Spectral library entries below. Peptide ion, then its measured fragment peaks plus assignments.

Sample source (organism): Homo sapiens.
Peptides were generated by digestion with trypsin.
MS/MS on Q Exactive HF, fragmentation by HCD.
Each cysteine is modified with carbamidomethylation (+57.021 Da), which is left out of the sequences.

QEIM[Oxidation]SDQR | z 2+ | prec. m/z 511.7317
72.081 | 0.441; 84.045 | 0.173 <imm. E-H2O>; 84.081 | 0.701
86.097 | 0.664 <imm. L/I>; 88.040 | 0.126 <imm. D>; 101.071 | 0.145 <a1>
102.055 | 0.271 <imm. E>; 110.072 | 0.193; 112.087 | 0.150 <imm. R-NH3>
129.102 | 1.000; 130.086 | 0.328; 136.039 | 0.096
147.058 | 0.108; 147.113 | 0.640; 154.050 | 0.172
157.109 | 0.226 <y1-H2O>; 171.076 | 0.139; 171.149 | 0.316
175.072 | 0.178; 175.119 | 0.477 <y1>; 180.102 | 0.115
203.067 | 0.095; 226.155 | 0.099; 235.075 | 0.180
240.098 | 0.099 <b2-H2O>; 244.166 | 0.382; 251.150 | 0.133
255.145 | 0.195; 258.146 | 0.121; 272.173 | 0.201
303.178 | 0.447 <y2>; 397.242 | 0.298; 415.251 | 0.137
418.206 | 0.097 <y3>; 427.211 | 0.315; 447.703 | 0.107 <y7++>
448.256 | 0.111; 449.721 | 0.302; 453.735 | 0.125
463.266 | 0.106; 470.730 | 0.149; 476.559 | 0.124
476.893 | 0.122; 479.698 | 0.110; 481.758 | 0.190
494.266 | 0.160; 496.279 | 0.132; 502.280 | 0.271
502.776 | 0.594; 503.266 | 0.213; 505.236 | 0.233 <y4>
528.241 | 0.098; 566.309 | 0.140; 588.272 | 0.134 <y5-CH4SO>
641.287 | 0.223; 645.281 | 0.137; 652.272 | 0.138 <y5>
724.326 | 0.196; 750.391 | 0.138; 763.395 | 0.127
788.327 | 0.207; 819.437 | 0.112; 824.310 | 0.245
865.451 | 0.221
Posterior probability: 99%

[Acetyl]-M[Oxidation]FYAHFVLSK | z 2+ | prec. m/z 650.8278
98.060 | 0.180; 101.071 | 0.233; 102.055 | 0.201
110.072 | 0.443 <imm. H>; 120.081 | 1.000 <imm. F>; 129.103 | 0.846 <y1-H2O>
130.087 | 0.278 <y1-NH3>; 136.076 | 0.562 <imm. Y>; 143.118 | 0.141
144.077 | 0.110; 147.113 | 0.502 <y1>; 159.092 | 0.157
162.058 | 0.123 <a1>; 169.133 | 0.154; 173.129 | 0.121 <LS-CO internal>
175.119 | 0.411; 183.149 | 0.111; 185.165 | 0.118
187.144 | 0.123; 190.053 | 0.919 <b1>; 197.129 | 0.213
199.181 | 0.177; 201.123 | 0.162 <LS internal>; 221.129 | 0.110
227.175 | 0.145; 232.141 | 0.127; 233.165 | 0.129
234.145 | 0.312 <y2>; 269.124 | 0.123; 272.172 | 0.183
283.145 | 0.149; 337.123 | 0.123 <b2>; 347.230 | 0.124 <y3>
354.216 | 0.128; 379.210 | 0.139; 446.297 | 0.130 <y4>
478.278 | 0.121; 556.300 | 0.125 <y9++>; 574.295 | 0.241
593.366 | 0.133 <y5>; 606.338 | 0.238; 618.826 | 0.345 <prec-CH4SO++>
642.327 | 0.110; 687.379 | 0.366; 705.402 | 0.166
708.285 | 0.129 <b5>; 730.424 | 0.181 <y6>; 731.415 | 0.106
765.369 | 0.107; 786.441 | 0.169; 792.440 | 0.568
801.463 | 0.345 <y7>; 890.432 | 0.143; 903.471 | 0.135
920.490 | 0.436; 954.418 | 0.106 <b7>; 964.525 | 0.200 <y8>
972.523 | 0.123; 973.511 | 0.104; 1006.599 | 0.156
1033.580 | 0.143; 1073.571 | 0.159; 1111.586 | 0.247 <y9>
1130.639 | 0.156
Posterior probability: 99%

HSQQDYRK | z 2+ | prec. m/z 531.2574
76.965 | 0.047; 84.045 | 0.065 <imm. Q-NH3>; 84.081 | 0.938 <imm. K-NH3>
86.097 | 0.169; 101.107 | 0.068 <imm. K>; 110.072 | 1.000 <imm. H>
121.029 | 0.057; 124.546 | 0.057; 129.102 | 0.812 <y1-H2O>
130.086 | 0.080 <y1-NH3>; 131.118 | 0.061; 138.221 | 0.049
147.112 | 0.178 <y1>; 170.093 | 0.082; 175.118 | 0.216
181.061 | 0.081; 197.103 | 0.074 <a2>; 225.098 | 0.328 <b2>
236.644 | 0.047; 237.134 | 0.133; 240.134 | 0.129
258.144 | 0.058; 272.172 | 0.064; 276.154 | 0.112
303.204 | 0.078; 315.202 | 0.090; 325.452 | 0.058
338.181 | 0.183; 436.833 | 0.088; 458.207 | 0.166 <b7++>
462.213 | 0.059; 462.732 | 0.058 <y7++>; 466.279 | 0.388 <y3>
467.209 | 0.301; 481.743 | 0.070; 508.722 | 0.094
513.269 | 0.118; 513.752 | 0.074; 514.252 | 0.096
518.915 | 0.067; 519.248 | 0.079; 521.781 | 0.079
522.260 | 0.449 <prec-H2O++>; 523.254 | 0.130; 524.592 | 0.125
524.921 | 0.288; 525.250 | 0.111; 578.230 | 0.078 <b5-H2O>
596.238 | 0.217 <b5>; 709.356 | 0.098 <y5>; 722.827 | 0.058
731.338 | 0.234; 774.382 | 0.091; 796.358 | 0.077
804.405 | 0.130; 818.416 | 0.067; 819.428 | 0.167
824.427 | 0.182; 837.408 | 0.219 <y6>; 915.436 | 0.137
924.447 | 0.447 <y7>; 933.447 | 0.236; 934.433 | 0.150
1009.617 | 0.050
Posterior probability: 90%

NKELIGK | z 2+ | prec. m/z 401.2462
70.029 | 0.120; 70.066 | 0.101; 72.081 | 0.208
84.081 | 0.733 <imm. K-NH3>; 86.097 | 0.562 <imm. L/I>; 87.056 | 0.190 <a1>
88.040 | 0.323; 101.108 | 0.044 <imm. K>; 110.071 | 0.073
115.087 | 0.034; 129.102 | 1.000 <y1-H2O>; 130.087 | 0.223 <y1-NH3>
141.102 | 0.044; 147.101 | 0.034; 147.113 | 0.317 <y1>
158.093 | 0.033; 175.119 | 0.279; 184.109 | 0.135
185.165 | 0.183; 186.124 | 0.197 <y2-H2O>; 187.107 | 0.051 <y2-NH3>
198.124 | 0.093; 199.180 | 0.042 <LI-CO internal>; 204.135 | 0.696 <y2>
205.467 | 0.092; 208.109 | 0.035; 209.092 | 0.365
213.160 | 0.037; 226.119 | 0.201 <b2-NH3>; 227.173 | 0.039 <LI internal>
243.147 | 0.117 <b2>; 244.166 | 0.142; 268.129 | 0.082
272.171 | 0.034; 317.219 | 0.208 <y3>; 334.703 | 0.038
335.712 | 0.139 <y6-NH3++>; 337.152 | 0.047; 344.224 | 0.183 <y6++>
349.217 | 0.611; 354.177 | 0.050 <b3-H2O>; 355.161 | 0.060 <b3-NH3>
356.223 | 0.033; 372.187 | 0.098 <b3>; 375.214 | 0.193
381.209 | 0.033; 383.202 | 0.034; 383.729 | 0.079
384.222 | 0.118; 392.733 | 0.336 <prec-NH3++>; 430.303 | 0.219 <y4>
467.262 | 0.038 <b4-H2O>; 485.270 | 0.133 <b4>; 494.299 | 0.038
529.300 | 0.042; 541.336 | 0.122 <y5-H2O>; 551.319 | 0.051
559.346 | 0.481 <y5>; 569.324 | 0.057; 588.300 | 0.166
589.291 | 0.041; 598.356 | 0.047 <b5>; 687.435 | 0.084 <y6>
697.421 | 0.061
Posterior probability: 99%

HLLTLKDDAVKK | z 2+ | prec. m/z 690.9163
102.055 | 0.066; 110.072 | 0.618 <imm. H>; 120.081 | 0.162
129.102 | 0.893 <y1-H2O>; 130.086 | 0.190 <y1-NH3>; 136.076 | 0.167
147.113 | 0.346 <y1>; 175.119 | 0.190; 223.156 | 0.619 <a2>
237.124 | 0.125; 240.135 | 0.073; 251.151 | 1.000 <b2>
265.119 | 0.131; 267.117 | 0.100; 272.173 | 0.054
275.208 | 0.234 <y2>; 278.154 | 0.055; 295.111 | 0.124
296.126 | 0.082; 346.226 | 0.250 <b3-H2O>; 364.235 | 0.139 <b3>
378.148 | 0.107; 396.159 | 0.110; 406.118 | 0.059
430.230 | 0.056; 445.317 | 0.090 <y4>; 447.273 | 0.072 <b4-H2O>
465.283 | 0.070 <b4>; 499.757 | 0.058; 513.217 | 0.054
529.266 | 0.098; 539.818 | 0.057; 560.345 | 0.144 <y5>
578.367 | 0.067 <b5>; 617.865 | 0.092 <b11++>; 618.363 | 0.093 <b11++ isotope>
622.383 | 0.100 <y11++>; 626.871 | 0.066; 642.348 | 0.062
646.331 | 0.084; 659.335 | 0.052; 662.380 | 0.115
672.375 | 0.101; 675.373 | 0.080 <y6>; 681.922 | 0.174 <prec-H2O++>
682.307 | 0.051; 684.334 | 0.061; 684.671 | 0.071
684.998 | 0.057; 803.468 | 0.128 <y7>; 838.452 | 0.058
856.481 | 0.110; 887.447 | 0.070; 906.434 | 0.066
916.542 | 0.085 <y8>; 936.514 | 0.082 <b8>; 976.533 | 0.058
984.568 | 0.094; 1007.560 | 0.079 <b9>; 1017.595 | 0.305 <y9>
1106.624 | 0.282 <b10>; 1112.684 | 0.062 <y10-H2O>; 1130.683 | 0.664 <y10>
1243.770 | 0.139 <y11>
Posterior probability: 99%